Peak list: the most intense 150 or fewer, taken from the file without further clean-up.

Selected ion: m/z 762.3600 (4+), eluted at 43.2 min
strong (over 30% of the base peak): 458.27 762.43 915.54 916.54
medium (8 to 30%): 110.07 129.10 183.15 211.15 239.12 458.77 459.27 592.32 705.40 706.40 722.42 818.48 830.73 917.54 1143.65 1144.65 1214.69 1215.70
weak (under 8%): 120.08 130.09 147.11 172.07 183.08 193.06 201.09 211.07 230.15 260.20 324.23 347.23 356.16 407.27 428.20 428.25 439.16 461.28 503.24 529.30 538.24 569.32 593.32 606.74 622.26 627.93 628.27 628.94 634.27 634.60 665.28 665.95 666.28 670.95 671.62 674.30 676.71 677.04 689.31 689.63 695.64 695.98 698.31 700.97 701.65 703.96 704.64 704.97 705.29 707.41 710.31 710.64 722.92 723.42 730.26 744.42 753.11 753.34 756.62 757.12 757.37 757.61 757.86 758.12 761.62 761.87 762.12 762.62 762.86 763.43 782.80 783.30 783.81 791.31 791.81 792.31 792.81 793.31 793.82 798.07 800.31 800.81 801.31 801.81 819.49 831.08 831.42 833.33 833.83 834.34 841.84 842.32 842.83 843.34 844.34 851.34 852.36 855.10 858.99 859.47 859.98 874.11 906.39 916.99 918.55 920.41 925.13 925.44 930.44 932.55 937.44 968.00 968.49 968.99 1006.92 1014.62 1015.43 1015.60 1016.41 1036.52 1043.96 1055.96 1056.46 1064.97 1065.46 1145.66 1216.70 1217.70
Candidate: (ac)-TGNGATC(cam)LTHC(cam)DGTDTKAEVPLIMNSIK (probable, 90%)
Modifications: acetylation on the N-terminus, carbamidomethylation on C7 and carbamidomethylation on C11
Theoretical neutral mass: 3045.4206 Da
Precursor mass error: -3.2 ppm
Explained intensity: 54%
Cleavages seen: 12 of 27
From protein: Protein N-terminal asparagine amidohydrolase (NTAN1, Q96AB6)
Position in protein: 83-110
Species: Homo sapiens
Order not shown by the fragments: T1-G2, N3-D15, T16-K17, E19-V20
Peak labels:
y1: 147.11
y2: 260.20
y3: 347.23
y4: 461.28
y5: 592.32
y6: 705.40
y7: 818.48
y8: 915.54
y8^2: 458.27
y10: 1143.65
y11: 1214.69
y13^2: 722.42
b2: 201.09
y1-H2O: 129.10
y1-NH3: 130.09
b2-H2O: 183.08
internal GN: 172.07
internal PL-CO: 183.15
internal PL: 211.15
internal TK: 230.15
internal TH: 239.12
internal PLI: 324.23
internal KAEV: 428.25
internal PLIMN: 569.32
immonium H: 110.07
y8^2 iso1: 458.77
y8^2 iso2: 459.27
y5 iso1: 593.32
y6 iso1: 706.40
y6 iso2: 707.41
y13^2 iso1: 722.92
y13^2 iso2: 723.42
y7 iso1: 819.49
y8 iso1: 916.54
y8 iso2: 917.54
y8 iso3: 918.55
y10 iso1: 1144.65
y10 iso2: 1145.66
y11 iso1: 1215.70
y11 iso2: 1216.70
y11 iso3: 1217.70

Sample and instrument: The biological material was derived from Homo sapiens. Precursor fragmentation: HCD.